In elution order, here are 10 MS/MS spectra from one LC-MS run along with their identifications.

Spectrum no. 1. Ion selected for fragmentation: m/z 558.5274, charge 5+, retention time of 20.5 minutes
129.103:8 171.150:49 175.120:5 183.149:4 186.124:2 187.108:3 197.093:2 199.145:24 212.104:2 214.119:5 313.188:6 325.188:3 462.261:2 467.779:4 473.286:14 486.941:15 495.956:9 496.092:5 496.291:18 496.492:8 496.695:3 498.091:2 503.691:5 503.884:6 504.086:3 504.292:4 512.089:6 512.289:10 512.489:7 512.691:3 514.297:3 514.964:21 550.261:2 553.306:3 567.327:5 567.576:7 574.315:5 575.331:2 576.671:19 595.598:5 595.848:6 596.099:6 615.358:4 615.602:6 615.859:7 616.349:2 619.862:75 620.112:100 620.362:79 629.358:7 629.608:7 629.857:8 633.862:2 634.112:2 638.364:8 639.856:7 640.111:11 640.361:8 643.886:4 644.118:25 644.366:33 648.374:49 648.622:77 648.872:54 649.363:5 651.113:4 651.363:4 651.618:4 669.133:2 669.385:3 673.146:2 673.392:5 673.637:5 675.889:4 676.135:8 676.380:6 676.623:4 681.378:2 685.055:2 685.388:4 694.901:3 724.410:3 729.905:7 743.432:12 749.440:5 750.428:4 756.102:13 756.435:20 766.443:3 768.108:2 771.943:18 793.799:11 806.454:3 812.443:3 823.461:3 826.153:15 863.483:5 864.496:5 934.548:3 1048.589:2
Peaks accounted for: {"y1": 175.12, "y4": 514.30, "y7²⁺": 473.29, "y9²⁺": 574.32, "y10²⁺": 638.36, "y11²⁺": 694.90, "y12²⁺": 743.43, "y12³⁺": 495.96, "y13²⁺": 771.94, "y13³⁺": 514.96, "y15²⁺": 864.50, "y15³⁺": 576.67, "y18³⁺": 685.06, "y20³⁺": 756.10, "y21³⁺": 793.80, "y22³⁺": 826.15, "y22⁵⁺": 496.09, "b2": 199.15, "b3": 313.19, "b18³⁺": 615.36, "y4-H2O": 496.29, "y10-H2O²⁺": 629.36, "y10-NH3²⁺": 629.86, "a2": 171.15, "int. NPL": 325.19, "y18³⁺+i": 685.39, "y20³⁺+i": 756.44}
Top candidate: VVNPLGRPLDGKGPIKSDKFRPIER (prob. 0.99)
Calculated mass: 2787.5872 Da | Explained intensity: 28% | Backbone bonds with an ion: 14 of 24 | Observed mass: 2787.601 Da

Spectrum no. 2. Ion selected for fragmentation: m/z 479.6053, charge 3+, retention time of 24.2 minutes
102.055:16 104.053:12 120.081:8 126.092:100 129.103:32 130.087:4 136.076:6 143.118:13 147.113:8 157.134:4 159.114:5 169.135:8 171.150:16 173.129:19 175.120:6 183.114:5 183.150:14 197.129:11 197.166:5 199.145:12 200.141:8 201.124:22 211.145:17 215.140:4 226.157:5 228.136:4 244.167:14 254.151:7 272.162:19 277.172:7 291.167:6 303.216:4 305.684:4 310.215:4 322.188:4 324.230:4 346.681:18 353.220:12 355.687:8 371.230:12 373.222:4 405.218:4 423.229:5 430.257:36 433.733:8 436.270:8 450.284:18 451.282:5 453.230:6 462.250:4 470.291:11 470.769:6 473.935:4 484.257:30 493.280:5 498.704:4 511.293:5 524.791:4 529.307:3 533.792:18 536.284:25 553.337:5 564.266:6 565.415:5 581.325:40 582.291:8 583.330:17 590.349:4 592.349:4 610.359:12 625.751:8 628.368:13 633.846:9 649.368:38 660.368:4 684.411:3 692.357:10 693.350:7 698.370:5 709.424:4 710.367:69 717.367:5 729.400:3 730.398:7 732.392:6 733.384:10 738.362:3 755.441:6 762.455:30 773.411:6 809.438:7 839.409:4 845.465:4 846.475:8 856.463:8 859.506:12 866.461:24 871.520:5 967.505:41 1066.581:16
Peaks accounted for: {"y1": 147.11, "y2": 303.22, "y3": 450.28, "y4": 581.33, "y4²⁺": 291.17, "y5": 710.37, "y5²⁺": 355.69, "y6": 809.44, "y6²⁺": 405.22, "y7": 866.46, "y7²⁺": 433.73, "y8": 967.51, "y8²⁺": 484.26, "y9": 1066.58, "y9²⁺": 533.79, "y10²⁺": 583.33, "y11²⁺": 633.85, "b2": 272.16, "b3": 371.23, "b4": 470.29, "b6": 628.37, "y1-H2O": 129.10, "y1-NH3": 130.09, "y5-H2O": 692.36, "y5-NH3": 693.35, "y5-H2O²⁺": 346.68, "y9-H2O²⁺": 524.79, "b2-H2O": 254.15, "b3-H2O": 353.22, "b5-H2O": 553.34, "b5-H2O²⁺": 277.17, "b6-H2O": 610.36, "b6-H2O²⁺": 305.68, "b7-H2O": 709.42, "a1": 143.12, "a2": 244.17, "precursor-NH3³⁺": 473.94, "int. VV-CO": 171.15, "int. TV-CO": 173.13, "int. TV-H2O": 183.11, "int. VV": 199.15, "int. TV": 201.12, "int. EMFR": 564.27, "immonium E": 102.06, "immonium M": 104.05, "immonium F": 120.08, "immonium K(ac)-NH3": 126.09}
Top candidate: K[Acetyl]TVVTGVEMFRK (prob. 0.95)
Calculated mass: 1435.7857 Da | Explained intensity: 64% | Backbone bonds with an ion: 11 of 11 | Observed mass: 1435.794 Da

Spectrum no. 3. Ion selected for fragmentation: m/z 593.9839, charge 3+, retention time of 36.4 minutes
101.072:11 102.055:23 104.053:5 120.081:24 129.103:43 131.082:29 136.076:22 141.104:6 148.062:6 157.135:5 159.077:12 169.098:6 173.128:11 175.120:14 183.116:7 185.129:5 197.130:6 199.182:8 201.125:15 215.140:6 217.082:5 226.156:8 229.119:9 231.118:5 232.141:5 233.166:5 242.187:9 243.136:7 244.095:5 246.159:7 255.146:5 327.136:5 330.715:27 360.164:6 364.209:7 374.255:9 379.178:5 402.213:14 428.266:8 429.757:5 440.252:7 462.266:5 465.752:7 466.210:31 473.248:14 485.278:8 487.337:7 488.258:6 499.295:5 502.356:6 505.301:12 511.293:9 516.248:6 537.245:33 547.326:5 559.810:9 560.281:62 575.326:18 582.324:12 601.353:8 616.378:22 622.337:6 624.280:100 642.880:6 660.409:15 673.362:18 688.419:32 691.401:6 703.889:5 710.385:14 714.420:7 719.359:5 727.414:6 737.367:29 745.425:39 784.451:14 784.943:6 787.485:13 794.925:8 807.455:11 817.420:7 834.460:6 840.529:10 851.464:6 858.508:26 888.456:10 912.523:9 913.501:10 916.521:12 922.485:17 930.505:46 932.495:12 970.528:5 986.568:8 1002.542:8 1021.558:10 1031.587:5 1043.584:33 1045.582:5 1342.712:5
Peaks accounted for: {"y1": 175.12, "y2": 232.14, "y3": 379.18, "y4": 466.21, "y5": 537.25, "y6": 624.28, "y7": 737.37, "b2": 242.19, "b6": 714.42, "b8": 930.51, "b8²⁺": 465.75, "b9": 1043.58, "y4-CH4SO": 402.21, "y5-CH4SO": 473.25, "y6-CH4SO": 560.28, "y7-CH4SO": 673.36, "y7-H2O": 719.36, "int. KVME": 488.26, "immonium E": 102.06, "immonium M": 104.05}
Top candidate: IKVMEISELLSASM[Oxidation]GR (prob. 0.99)
Calculated mass: 1778.9270 Da | Explained intensity: 36% | Backbone bonds with an ion: 10 of 15 | Observed mass: 1778.930 Da

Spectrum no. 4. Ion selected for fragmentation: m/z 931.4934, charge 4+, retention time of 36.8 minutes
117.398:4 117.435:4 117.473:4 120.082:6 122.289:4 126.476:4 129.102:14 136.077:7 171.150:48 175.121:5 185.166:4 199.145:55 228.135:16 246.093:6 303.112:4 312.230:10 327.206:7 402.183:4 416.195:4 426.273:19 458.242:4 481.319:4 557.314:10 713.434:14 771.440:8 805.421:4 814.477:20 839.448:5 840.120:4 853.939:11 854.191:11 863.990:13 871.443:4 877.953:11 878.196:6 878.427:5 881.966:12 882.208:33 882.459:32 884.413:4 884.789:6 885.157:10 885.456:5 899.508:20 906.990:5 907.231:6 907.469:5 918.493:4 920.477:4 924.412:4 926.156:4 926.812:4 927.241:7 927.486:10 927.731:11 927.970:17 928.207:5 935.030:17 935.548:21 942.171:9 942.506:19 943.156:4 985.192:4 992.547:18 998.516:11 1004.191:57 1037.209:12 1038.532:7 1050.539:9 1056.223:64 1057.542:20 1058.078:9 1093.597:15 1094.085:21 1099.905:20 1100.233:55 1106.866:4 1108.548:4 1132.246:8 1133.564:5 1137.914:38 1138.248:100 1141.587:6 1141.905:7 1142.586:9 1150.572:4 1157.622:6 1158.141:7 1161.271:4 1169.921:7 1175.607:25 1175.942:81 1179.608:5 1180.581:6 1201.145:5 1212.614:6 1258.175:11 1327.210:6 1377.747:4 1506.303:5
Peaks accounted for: {"y1": 175.12, "y13²⁺": 713.43, "y16²⁺": 863.99, "y17²⁺": 899.51, "y18²⁺": 935.03, "y19²⁺": 992.55, "y20²⁺": 1058.08, "y21²⁺": 1093.60, "y22²⁺": 1157.62, "y23²⁺": 1201.15, "y24²⁺": 1258.18, "y25³⁺": 884.79, "y26³⁺": 918.49, "y27³⁺": 942.17, "y28³⁺": 985.19, "y29³⁺": 1004.19, "y30³⁺": 1037.21, "y31³⁺": 1056.22, "y32³⁺": 1099.91, "y33³⁺": 1137.91, "y34³⁺": 1175.61, "b2": 199.15, "b3": 312.23, "b4": 426.27, "b5": 557.31, "a2": 171.15, "precursor-NH3⁴⁺": 927.24, "int. NMG": 303.11, "int. VIN": 327.21, "int. NMGV": 402.18, "int. VINM": 458.24, "precursor-NH3⁴⁺+i": 927.49, "precursor-NH3⁴⁺+2i": 927.73, "y27³⁺+i": 942.51, "y32³⁺+i": 1100.23, "y33³⁺+i": 1138.25, "y34³⁺+i": 1175.94}
Top candidate: VVINMGVGEATHNSKAMDAAVSDLATITGQRPVITR (prob. 0.99)
Calculated mass: 3721.9244 Da | Explained intensity: 62% | Backbone bonds with an ion: 21 of 35 | Observed mass: 3721.944 Da

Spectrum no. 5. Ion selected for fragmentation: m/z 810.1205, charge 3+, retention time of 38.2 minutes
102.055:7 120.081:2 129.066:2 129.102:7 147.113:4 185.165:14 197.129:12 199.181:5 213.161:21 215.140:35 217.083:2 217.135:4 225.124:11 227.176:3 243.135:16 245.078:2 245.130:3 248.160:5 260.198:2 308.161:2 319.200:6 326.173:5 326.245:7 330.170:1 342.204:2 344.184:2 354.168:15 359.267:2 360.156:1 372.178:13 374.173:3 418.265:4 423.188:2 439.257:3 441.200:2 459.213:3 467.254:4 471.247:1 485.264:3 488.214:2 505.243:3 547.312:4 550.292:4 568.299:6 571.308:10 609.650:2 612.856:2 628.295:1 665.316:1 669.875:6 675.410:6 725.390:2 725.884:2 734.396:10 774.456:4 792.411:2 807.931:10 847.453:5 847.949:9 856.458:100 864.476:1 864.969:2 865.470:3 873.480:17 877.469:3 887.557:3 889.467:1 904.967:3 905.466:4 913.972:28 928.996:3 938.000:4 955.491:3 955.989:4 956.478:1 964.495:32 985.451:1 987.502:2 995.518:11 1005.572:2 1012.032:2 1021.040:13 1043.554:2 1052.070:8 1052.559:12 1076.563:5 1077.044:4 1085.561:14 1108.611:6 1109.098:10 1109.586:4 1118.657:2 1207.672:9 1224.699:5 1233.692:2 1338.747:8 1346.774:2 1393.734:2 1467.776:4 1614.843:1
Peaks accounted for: {"y1": 147.11, "y2": 260.20, "y3": 359.27, "y8": 1005.57, "y9": 1118.66, "y10": 1233.69, "y11": 1346.77, "y15²⁺": 873.48, "y16²⁺": 938.00, "y17²⁺": 995.52, "b2": 213.16, "b3": 326.25, "y1-H2O": 129.10, "y15-H2O²⁺": 864.48, "y15-NH3²⁺": 864.97, "y16-H2O²⁺": 929.00, "b19-NH3²⁺": 1076.56, "a2": 185.17, "immonium E": 102.06, "immonium F": 120.08, "y15-NH3²⁺+i": 865.47}
Top candidate: VLLLDEPTSNLDLKNQFEVLK (prob. 0.99)
Calculated mass: 2427.3261 Da | Explained intensity: 18% | Backbone bonds with an ion: 12 of 20 | Observed mass: 2427.340 Da

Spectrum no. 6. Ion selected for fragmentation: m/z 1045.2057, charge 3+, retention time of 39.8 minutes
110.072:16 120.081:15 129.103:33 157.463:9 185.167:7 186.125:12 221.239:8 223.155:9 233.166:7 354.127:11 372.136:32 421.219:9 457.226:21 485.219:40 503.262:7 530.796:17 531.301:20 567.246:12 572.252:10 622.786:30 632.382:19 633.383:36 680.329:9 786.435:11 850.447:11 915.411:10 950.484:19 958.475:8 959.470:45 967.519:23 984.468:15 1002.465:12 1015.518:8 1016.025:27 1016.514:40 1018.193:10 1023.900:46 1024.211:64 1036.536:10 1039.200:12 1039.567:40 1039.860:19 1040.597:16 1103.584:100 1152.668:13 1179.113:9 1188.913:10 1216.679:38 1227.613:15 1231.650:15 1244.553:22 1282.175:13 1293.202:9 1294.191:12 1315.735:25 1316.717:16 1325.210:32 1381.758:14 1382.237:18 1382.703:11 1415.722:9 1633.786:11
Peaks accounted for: {"y5": 567.25, "y6": 680.33, "y8": 850.45, "y11": 1103.58, "y12": 1216.68, "y13": 1315.74, "y27²⁺": 1325.21, "y28²⁺": 1381.76, "b3": 372.14, "b4": 485.22, "b5": 572.25, "b10": 915.41, "b13": 1244.55, "b13²⁺": 622.79, "b16": 1633.79, "b19²⁺": 959.47, "b20²⁺": 1016.03, "y1-H2O": 129.10, "y2-H2O": 186.13, "y8-CH4SO": 786.44, "y12-CH4SO": 1152.67, "y27-CH4SO²⁺": 1293.20, "b3-H2O": 354.13, "b4-CH4SO": 421.22, "b19-H2O²⁺": 950.48, "a4": 457.23, "precursor-H2O³⁺": 1039.20, "immonium H": 110.07, "immonium F": 120.08}
Top candidate: M[Oxidation]SHISTGGGASLEFLEGKVLPGVAVLM[Oxidation]DTGK (prob. 0.90)
Calculated mass: 3132.5835 Da | Explained intensity: 53% | Backbone bonds with an ion: 12 of 30 | Observed mass: 3132.595 Da

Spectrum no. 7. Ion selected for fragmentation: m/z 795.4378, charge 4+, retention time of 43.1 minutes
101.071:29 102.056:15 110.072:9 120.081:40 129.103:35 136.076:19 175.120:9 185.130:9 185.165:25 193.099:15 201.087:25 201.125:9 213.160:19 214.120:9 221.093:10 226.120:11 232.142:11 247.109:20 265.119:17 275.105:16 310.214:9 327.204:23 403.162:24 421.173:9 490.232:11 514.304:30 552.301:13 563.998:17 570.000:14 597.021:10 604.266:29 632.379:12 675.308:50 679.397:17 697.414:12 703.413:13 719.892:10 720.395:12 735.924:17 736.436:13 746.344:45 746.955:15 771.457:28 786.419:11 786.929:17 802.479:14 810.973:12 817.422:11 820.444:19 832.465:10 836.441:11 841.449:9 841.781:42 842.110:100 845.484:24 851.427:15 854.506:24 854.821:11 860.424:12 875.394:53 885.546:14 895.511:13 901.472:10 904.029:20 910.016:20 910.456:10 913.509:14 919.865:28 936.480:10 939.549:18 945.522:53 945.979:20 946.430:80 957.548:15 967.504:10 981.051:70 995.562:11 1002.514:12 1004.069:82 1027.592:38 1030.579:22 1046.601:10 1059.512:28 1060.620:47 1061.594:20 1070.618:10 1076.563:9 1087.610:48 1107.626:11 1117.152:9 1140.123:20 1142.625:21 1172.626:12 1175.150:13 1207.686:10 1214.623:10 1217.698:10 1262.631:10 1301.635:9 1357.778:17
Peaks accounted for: {"y1": 175.12, "y2": 232.14, "y4": 490.23, "y5": 604.27, "y6": 675.31, "y7": 746.34, "y8": 875.39, "y9": 946.43, "y10": 1059.51, "y12": 1301.64, "b15²⁺": 697.41, "b16²⁺": 746.96, "b17²⁺": 810.97, "b18²⁺": 854.51, "b18³⁺": 570.00, "b19²⁺": 904.03, "b20²⁺": 939.55, "b21²⁺": 1004.07, "b22²⁺": 1060.62, "b23²⁺": 1117.15, "b18-H2O²⁺": 845.48, "b19-NH3²⁺": 895.51, "b21-NH3²⁺": 995.56, "immonium Q": 101.07, "immonium E": 102.06}
Top candidate: AKAVKILLAGEGGQGVQSVAEIIAEAANEEGR (prob. 0.99)
Calculated mass: 3177.6994 Da | Explained intensity: 32% | Backbone bonds with an ion: 16 of 31 | Observed mass: 3177.722 Da

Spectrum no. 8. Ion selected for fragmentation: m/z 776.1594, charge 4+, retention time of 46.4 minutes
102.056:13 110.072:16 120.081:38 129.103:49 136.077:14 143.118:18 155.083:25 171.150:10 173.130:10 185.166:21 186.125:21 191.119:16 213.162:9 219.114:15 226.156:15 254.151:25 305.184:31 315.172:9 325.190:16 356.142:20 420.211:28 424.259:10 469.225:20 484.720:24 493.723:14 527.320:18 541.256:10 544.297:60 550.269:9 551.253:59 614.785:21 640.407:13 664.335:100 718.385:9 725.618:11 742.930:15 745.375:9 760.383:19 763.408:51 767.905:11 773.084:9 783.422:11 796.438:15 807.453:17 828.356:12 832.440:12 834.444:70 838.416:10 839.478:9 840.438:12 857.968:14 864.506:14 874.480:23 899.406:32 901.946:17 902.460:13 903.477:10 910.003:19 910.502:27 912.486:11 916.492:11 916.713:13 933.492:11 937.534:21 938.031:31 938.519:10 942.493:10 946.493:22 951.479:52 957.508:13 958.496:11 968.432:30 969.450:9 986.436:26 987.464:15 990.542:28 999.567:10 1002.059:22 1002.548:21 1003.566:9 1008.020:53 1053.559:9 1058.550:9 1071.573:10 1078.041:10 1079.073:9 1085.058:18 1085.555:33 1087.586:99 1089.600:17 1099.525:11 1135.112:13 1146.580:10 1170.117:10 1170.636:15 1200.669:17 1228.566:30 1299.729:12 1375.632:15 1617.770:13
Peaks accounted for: {"y3": 305.18, "y4": 420.21, "y5": 551.25, "y6": 664.34, "y7": 763.41, "y8": 834.44, "y10": 990.54, "y11": 1087.59, "y11²⁺": 544.30, "y12": 1200.67, "y13": 1299.73, "y15²⁺": 742.93, "y16²⁺": 807.45, "y18²⁺": 937.53, "y19²⁺": 1002.06, "b3": 356.14, "b4": 469.23, "b10": 899.41, "b11": 986.44, "b11²⁺": 493.72, "b12": 1099.53, "b12²⁺": 550.27, "b13": 1228.57, "b13²⁺": 614.79, "b14": 1375.63, "b16": 1617.77, "b18²⁺": 901.95, "b19²⁺": 951.48, "b20²⁺": 1008.02, "b22²⁺": 1085.06, "b24²⁺": 1170.12, "y1-H2O": 129.10, "y2-H2O": 186.13, "y9-NH3": 916.49, "b11-H2O": 968.43, "b11-H2O²⁺": 484.72, "b12-H2O²⁺": 541.26, "int. PG": 155.08, "int. VL-CO": 185.17, "int. VL": 213.16, "int. PGV": 254.15, "int. PGVA": 325.19, "int. PGVAV": 424.26, "immonium E": 102.06, "immonium H": 110.07, "immonium F": 120.08, "y18²⁺+i": 938.03, "b22²⁺+i": 1085.56}
Top candidate: MSHISTGGGASLEFLEGKVLPGVAVLMDTGK (prob. 0.99)
Calculated mass: 3100.5937 Da | Explained intensity: 67% | Backbone bonds with an ion: 20 of 30 | Observed mass: 3100.608 Da

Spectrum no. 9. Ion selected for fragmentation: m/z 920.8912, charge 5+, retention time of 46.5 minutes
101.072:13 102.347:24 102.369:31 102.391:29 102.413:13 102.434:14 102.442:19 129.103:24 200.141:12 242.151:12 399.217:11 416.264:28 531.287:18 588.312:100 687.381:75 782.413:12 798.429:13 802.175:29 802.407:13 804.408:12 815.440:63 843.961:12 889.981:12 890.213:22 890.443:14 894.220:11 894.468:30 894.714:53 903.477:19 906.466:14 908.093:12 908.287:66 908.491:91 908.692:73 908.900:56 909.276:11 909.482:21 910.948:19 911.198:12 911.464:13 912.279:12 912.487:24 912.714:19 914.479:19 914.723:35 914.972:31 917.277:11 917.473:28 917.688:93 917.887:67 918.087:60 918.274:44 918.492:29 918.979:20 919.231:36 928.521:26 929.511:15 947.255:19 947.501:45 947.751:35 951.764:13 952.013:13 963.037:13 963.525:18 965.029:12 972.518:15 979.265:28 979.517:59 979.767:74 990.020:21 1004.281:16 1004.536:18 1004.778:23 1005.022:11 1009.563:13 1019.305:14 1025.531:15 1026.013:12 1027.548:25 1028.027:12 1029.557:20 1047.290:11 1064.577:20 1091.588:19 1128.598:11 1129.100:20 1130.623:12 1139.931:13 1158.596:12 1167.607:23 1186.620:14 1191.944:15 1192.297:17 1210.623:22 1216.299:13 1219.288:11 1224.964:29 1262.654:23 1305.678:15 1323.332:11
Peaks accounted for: {"y4": 416.26, "y5": 531.29, "y6": 588.31, "y7": 687.38, "y8": 815.44, "y9": 928.52, "y16²⁺": 843.96, "y17²⁺": 908.49, "y18²⁺": 965.03, "y20²⁺": 1064.58, "y21²⁺": 1128.60, "b15²⁺": 906.47, "b17²⁺": 1027.55, "b18²⁺": 1091.59, "b19³⁺": 782.41, "b30³⁺": 1191.94, "b31³⁺": 1224.96, "b32³⁺": 1262.65, "y8-H2O²⁺": 399.22, "y10-H2O": 1009.56, "precursor-CH4SO⁵⁺": 908.09, "precursor-H2O⁵⁺": 917.28, "precursor-NH3⁵⁺": 917.47, "int. GIA": 242.15, "immonium Q": 101.07, "y21²⁺+i": 1129.10}
Top candidate: M[Oxidation]NLRPEEISSIIRQQIEKYQAQIEMRDVGTVIQVGDGIAR (prob. 0.90)
Calculated mass: 4599.3901 Da | Explained intensity: 28% | Backbone bonds with an ion: 15 of 39 | Observed mass: 4599.420 Da

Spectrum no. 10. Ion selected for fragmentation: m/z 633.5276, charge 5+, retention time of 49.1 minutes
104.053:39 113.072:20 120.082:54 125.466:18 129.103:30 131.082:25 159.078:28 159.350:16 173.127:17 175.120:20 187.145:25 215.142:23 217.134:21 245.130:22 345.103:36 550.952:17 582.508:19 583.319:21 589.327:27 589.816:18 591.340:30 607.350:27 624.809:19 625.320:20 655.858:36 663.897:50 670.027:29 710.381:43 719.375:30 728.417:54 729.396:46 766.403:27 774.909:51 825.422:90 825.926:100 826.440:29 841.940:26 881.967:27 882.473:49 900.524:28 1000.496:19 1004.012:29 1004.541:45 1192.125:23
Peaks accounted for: {"y1": 175.12, "y9²⁺": 589.33, "y11²⁺": 710.38, "y12²⁺": 774.91, "y13²⁺": 825.42, "y14²⁺": 881.97, "y16²⁺": 1004.01, "b2": 159.08, "y12-NH3²⁺": 766.40, "a2": 131.08, "immonium M": 104.05, "immonium F": 120.08, "y13²⁺+i": 825.93, "y14²⁺+i": 882.47}
Top candidate: GTMELLHPFMPFITEEIWQRLPHQGR (prob. 0.90)
Calculated mass: 3162.5896 Da | Explained intensity: 43% | Backbone bonds with an ion: 8 of 25 | Observed mass: 3162.602 Da

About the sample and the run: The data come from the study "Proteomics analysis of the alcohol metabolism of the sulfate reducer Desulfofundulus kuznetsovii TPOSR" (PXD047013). Origin (species): Desulfofundulus sp. TPOSR. Recorded for this sample: strain: TPOSR (DSM 110707); genome: GCF_011393055.1; material: cells; treatment: lactate (20 mM) as electron donor; time: mid-exponential phase. Protease used: trypsin. These are HCD spectra acquired on Orbitrap Exploris 480.